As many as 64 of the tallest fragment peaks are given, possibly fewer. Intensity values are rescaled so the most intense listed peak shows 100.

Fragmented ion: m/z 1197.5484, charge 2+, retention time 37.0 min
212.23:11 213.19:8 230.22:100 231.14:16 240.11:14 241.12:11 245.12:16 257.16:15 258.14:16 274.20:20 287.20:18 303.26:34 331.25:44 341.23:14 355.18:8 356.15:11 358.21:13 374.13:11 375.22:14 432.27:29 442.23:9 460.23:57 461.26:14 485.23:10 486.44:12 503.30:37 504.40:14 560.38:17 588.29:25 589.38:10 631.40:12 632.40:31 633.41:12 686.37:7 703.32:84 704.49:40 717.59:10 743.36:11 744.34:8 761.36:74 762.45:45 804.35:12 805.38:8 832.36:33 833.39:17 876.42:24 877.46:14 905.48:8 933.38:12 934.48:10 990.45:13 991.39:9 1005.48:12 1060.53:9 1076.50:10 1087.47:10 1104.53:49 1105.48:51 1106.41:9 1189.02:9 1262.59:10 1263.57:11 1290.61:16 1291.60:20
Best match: (tmt)-TEQDETGNWVEDEEQTVR [99%]
Modified residues: a TMT 6/10/11-plex tag on the N-terminus; Molecular formula: C96[13C]4H153N26[15N]O41; Monoisotopic mass: 2393.0822 Da; Mass error: +0.0 ppm; Share of listed intensity explained: 68%; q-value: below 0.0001; Order taken from the database: N8-V10, V17-R18
Peak annotations: 257.16 y2-NH3 | 274.20 y2 | 303.26 a1 | 331.25 b1 | 358.21 y3-NH3 | 375.22 y3 | 432.27 a2 | 442.23 b2-H2O | 460.23 b2 | 461.26 b2 isotope | 503.30 y4 | 504.40 y4 isotope | 560.38 a3 | 588.29 b3 | 589.38 b3 isotope | 632.40 y5 | 633.41 y5 isotope | 686.37 b4-NH3 | 703.32 b4 | 704.49 b4 isotope | 743.36 y6-H2O | 761.36 y6 | 762.45 y6 isotope | 804.35 a5 | 832.36 b5 | 833.39 b5 isotope | 876.42 y7 | 877.46 y7 isotope | 905.48 a6 | 933.38 b6 | 990.45 b7 | 991.39 b7 isotope | 1005.48 y8 | 1076.50 a8 | 1087.47 b8-NH3 or y9-NH3 | 1104.53 y9 or b8 | 1262.59 a9 | 1290.61 y10 or b9

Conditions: Sample organism: Mus musculus. Mice were treated with chemotherapy (doxorubicin, cyclophosphamide and paclitaxel) to relate intestinal inflammation, gut microbiome changes and cognitive changes. Proteins were quantified in one TMT multiplex combining treated and control samples, split into basic-pH super-fractions. Peptides were produced with trypsin as the protease. Note that the instrument was Orbitrap Eclipse. Fragment masses are of low resolution, good to about 0.5 m/z.